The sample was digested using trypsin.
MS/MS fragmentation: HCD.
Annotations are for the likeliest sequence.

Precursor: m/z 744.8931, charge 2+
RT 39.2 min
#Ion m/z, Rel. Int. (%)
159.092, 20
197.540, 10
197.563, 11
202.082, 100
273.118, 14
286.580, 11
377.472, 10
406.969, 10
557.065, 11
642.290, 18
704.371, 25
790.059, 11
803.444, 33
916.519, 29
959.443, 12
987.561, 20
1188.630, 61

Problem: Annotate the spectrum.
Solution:
y5 704.37
y6 803.44
y7 916.52
y8 987.56
y10 1188.63
b2 202.08
internal SNA 273.12
imm(W) 159.09

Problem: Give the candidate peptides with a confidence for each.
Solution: SNVSNALVWELTR
How sure: firm

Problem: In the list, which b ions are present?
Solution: b2.

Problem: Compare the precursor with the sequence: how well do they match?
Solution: m/z (calc) = 744.8939; error = -1.1 ppm.

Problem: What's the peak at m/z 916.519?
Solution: The peak at m/z 916.519 is assigned to y7, which represents the last 7 residues (LVWELTR), charge 1+.

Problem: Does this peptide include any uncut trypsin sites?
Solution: There are none.